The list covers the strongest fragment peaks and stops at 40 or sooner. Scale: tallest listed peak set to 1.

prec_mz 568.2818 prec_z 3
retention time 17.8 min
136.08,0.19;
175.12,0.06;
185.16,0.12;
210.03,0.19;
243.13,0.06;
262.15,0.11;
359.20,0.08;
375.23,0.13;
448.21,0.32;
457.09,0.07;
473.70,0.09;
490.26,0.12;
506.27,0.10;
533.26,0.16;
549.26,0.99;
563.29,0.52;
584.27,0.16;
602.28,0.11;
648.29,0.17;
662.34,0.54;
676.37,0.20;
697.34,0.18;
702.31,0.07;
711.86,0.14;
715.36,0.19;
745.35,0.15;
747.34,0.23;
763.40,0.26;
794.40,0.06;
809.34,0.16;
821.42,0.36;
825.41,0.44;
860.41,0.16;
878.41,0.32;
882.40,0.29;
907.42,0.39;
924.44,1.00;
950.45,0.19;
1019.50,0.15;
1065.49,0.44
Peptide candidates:
1) ETQKDIYYITGESR: 99%
Monoisotopic mass: 1701.8210 Da
Matched intensity: 36%
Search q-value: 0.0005
Stretches of unproven order: E1-D5, G11-E12
Peak annotations:
136.08	Y immonium
175.12	y1
262.15	y2
448.21	y4
549.26	y5
584.27	b5-H2O
602.28	b5
662.34	y6
697.34	b6-H2O
715.36	b6
825.41	y7
860.41	b7-H2O

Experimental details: The sample comes from Polytomella sp. SAG 198.80. The protease used was trypsin. Which instrument? Q Exactive HF.